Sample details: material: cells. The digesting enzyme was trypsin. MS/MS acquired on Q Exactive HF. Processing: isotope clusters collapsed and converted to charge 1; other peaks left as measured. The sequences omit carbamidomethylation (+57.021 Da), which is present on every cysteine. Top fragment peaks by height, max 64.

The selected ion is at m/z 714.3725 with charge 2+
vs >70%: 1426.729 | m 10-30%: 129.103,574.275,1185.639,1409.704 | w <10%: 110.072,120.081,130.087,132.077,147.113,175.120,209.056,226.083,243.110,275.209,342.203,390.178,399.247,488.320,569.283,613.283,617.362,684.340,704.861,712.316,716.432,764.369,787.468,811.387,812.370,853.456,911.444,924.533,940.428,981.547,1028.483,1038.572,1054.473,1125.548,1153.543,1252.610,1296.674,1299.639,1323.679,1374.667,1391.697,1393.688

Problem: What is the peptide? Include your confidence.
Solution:
- NQFGGHAVENVKK (99%)

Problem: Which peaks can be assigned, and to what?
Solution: 110.072 (imm(H)), 120.081 (imm(F)), 129.103 (y1-H2O), 130.087 (y1-NH3), 147.113 (y1), 226.083 (b2-NH3), 243.110 (b2), 275.209 (y2), 390.178 (b3), 488.320 (y4), 617.362 (y5), 712.316 (b7), 716.432 (y6), 787.468 (y7), 811.387 (b8), 924.533 (y8), 940.428 (b9), 981.547 (y9), 1038.572 (y10), 1054.473 (b10), 1125.548 (a11), 1153.543 (b11), 1185.639 (y11), 1296.674 (y12-NH3)